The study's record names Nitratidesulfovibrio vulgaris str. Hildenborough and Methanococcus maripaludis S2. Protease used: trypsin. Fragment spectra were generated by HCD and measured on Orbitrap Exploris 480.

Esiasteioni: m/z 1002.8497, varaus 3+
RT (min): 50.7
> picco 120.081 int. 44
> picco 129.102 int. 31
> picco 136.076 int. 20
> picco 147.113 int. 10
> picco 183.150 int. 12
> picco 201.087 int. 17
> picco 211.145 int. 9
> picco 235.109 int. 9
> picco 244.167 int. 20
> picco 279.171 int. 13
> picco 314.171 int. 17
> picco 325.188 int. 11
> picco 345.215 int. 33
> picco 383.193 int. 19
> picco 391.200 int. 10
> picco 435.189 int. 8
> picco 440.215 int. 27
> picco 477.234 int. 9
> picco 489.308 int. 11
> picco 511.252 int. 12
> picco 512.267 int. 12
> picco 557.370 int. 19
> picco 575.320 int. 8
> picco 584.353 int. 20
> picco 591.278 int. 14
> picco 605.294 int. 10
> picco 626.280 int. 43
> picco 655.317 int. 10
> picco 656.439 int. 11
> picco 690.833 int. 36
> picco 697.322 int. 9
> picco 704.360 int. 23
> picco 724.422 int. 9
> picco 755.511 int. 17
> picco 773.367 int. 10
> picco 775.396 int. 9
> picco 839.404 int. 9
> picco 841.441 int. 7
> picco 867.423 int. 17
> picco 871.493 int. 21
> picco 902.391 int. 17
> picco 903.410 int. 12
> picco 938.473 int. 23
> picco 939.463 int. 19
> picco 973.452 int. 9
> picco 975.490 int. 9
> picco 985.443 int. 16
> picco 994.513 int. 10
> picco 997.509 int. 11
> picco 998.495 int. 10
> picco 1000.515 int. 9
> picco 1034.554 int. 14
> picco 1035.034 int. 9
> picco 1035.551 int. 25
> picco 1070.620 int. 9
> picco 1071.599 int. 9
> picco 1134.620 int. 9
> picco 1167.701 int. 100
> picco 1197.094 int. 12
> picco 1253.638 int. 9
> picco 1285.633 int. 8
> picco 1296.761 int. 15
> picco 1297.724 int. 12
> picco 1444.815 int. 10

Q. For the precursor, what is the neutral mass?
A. Evaluating 3 × (m/z − 1.00728) gives 3005.527 Da.

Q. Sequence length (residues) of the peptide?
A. 28 residues long.

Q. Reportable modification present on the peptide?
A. No, nothing to report.

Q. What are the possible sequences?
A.
1. EAIYAGVYAPLNDADFEPDSIVVLVTPK (98%)

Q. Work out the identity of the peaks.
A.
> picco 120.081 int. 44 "imm F"
> picco 129.102 int. 31 "y1-H2O"
> picco 136.076 int. 20 "imm Y"
> picco 147.113 int. 10 "y1"
> picco 183.150 int. 12 "int. PL-CO"
> picco 201.087 int. 17 "b2"
> picco 211.145 int. 9 "int. PL"
> picco 235.109 int. 9 "int. YA"
> picco 244.167 int. 20 "y2"
> picco 279.171 int. 13 "none"
> picco 314.171 int. 17 "b3"
> picco 325.188 int. 11 "int. PLN"
> picco 345.215 int. 33 "y3"
> picco 383.193 int. 19 "none"
> picco 391.200 int. 10 "int. YAGV"
> picco 435.189 int. 8 "none"
> picco 440.215 int. 27 "int. PLND"
> picco 477.234 int. 9 "b4"
> picco 489.308 int. 11 "none"
> picco 511.252 int. 12 "int. PLNDA"
> picco 512.267 int. 12 "none"
> picco 557.370 int. 19 "y5"
> picco 575.320 int. 8 "none"
> picco 584.353 int. 20 "y11(2+)"
> picco 591.278 int. 14 "none"
> picco 605.294 int. 10 "b6"
> picco 626.280 int. 43 "int. PLNDAD"
> picco 655.317 int. 10 "none"
> picco 656.439 int. 11 "y6"
> picco 690.833 int. 36 "none"
> picco 697.322 int. 9 "none"
> picco 704.360 int. 23 "b7"
> picco 724.422 int. 9 "none"
> picco 755.511 int. 17 "y7"
> picco 773.367 int. 10 "none"
> picco 775.396 int. 9 "none"
> picco 839.404 int. 9 "none"
> picco 841.441 int. 7 "none"
> picco 867.423 int. 17 "b8"
> picco 871.493 int. 21 "none"
> picco 902.391 int. 17 "none"
> picco 903.410 int. 12 "none"
> picco 938.473 int. 23 "b9"
> picco 939.463 int. 19 "none"
> picco 973.452 int. 9 "none"
> picco 975.490 int. 9 "none"
> picco 985.443 int. 16 "none"
> picco 994.513 int. 10 "none"
> picco 997.509 int. 11 "none"
> picco 998.495 int. 10 "none"
> picco 1000.515 int. 9 "none"
> picco 1034.554 int. 14 "none"
> picco 1035.034 int. 9 "y19(2+)"
> picco 1035.551 int. 25 "none"
> picco 1070.620 int. 9 "none"
> picco 1071.599 int. 9 "none"
> picco 1134.620 int. 9 "none"
> picco 1167.701 int. 100 "y11"
> picco 1197.094 int. 12 "none"
> picco 1253.638 int. 9 "none"
> picco 1285.633 int. 8 "none"
> picco 1296.761 int. 15 "y12"
> picco 1297.724 int. 12 "none"
> picco 1444.815 int. 10 "none"